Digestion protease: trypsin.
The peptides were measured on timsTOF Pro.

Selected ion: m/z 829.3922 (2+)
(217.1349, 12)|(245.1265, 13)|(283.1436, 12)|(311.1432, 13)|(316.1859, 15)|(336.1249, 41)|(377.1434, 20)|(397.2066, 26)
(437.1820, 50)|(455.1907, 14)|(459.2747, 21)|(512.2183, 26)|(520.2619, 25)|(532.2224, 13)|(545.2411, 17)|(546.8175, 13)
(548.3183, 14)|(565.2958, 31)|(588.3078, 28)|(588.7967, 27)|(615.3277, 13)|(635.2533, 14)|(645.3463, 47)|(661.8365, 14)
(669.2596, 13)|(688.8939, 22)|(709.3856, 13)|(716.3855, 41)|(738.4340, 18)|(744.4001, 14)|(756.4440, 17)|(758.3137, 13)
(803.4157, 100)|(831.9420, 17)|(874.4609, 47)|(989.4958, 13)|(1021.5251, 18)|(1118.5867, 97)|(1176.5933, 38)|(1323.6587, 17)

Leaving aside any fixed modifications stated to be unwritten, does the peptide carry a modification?
No, nothing to report.

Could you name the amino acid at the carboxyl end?
Arginine, written R.

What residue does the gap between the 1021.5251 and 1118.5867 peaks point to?
Gap of 97.0616 observed, consistent with residue mass 97.0528 for proline (P).

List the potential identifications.
GDYFGPFASAWAVNR, 99%

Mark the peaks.
283.1436: YF-28 internal, 311.1432: YF internal, 336.1249: b3, 459.2747: y4, 588.3078: y11^2+, 645.3463: y5, 661.8365: y12^2+, 716.3855: y6, 803.4157: y7, 874.4609: y8, 1021.5251: y9, 1118.5867: y10

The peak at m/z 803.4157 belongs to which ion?
You are looking at y7 at m/z 803.4157, which corresponds to the last 7 residues (SAWAVNR), charge 1+.

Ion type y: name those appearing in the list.
y4, y5, y6, y7, y8, y9, y10, y11 and y12.

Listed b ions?
b3.

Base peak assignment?
The peak at m/z 803.4157 comes from y7, that is, the last 7 residues (SAWAVNR), charge 1+.